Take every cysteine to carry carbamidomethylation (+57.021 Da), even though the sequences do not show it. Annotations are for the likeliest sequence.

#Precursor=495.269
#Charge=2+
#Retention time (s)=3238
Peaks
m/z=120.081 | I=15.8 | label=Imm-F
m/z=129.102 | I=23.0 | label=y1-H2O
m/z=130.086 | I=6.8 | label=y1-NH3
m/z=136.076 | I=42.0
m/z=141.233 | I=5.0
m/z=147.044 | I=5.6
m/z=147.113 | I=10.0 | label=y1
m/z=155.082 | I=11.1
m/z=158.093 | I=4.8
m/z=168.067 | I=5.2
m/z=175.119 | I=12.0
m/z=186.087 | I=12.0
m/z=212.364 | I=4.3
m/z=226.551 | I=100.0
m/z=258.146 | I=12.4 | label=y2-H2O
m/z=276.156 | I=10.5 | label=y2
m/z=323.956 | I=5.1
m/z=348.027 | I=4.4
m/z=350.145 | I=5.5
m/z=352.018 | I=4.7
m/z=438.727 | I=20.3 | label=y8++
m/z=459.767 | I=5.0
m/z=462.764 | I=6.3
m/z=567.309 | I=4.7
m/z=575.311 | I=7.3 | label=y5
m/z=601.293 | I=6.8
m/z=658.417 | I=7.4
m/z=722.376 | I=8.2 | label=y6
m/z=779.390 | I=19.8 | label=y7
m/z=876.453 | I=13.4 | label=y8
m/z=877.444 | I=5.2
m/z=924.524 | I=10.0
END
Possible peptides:
#1 IPGFALDEK, almost certain
Modifications: none; Elemental formula: C46H72N10O14; Bonds covered: 6 of 8; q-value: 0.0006; From protein: Mannose-6-phosphate isomerase (FOMPIDRAFT_1027596, S8EI95); Protein positions: 34-42

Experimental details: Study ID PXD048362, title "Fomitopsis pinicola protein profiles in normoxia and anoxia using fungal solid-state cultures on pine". The sample was sourced from Fomitopsis pinicola. Cleavage enzyme: trypsin. MS used: Orbitrap Exploris 480.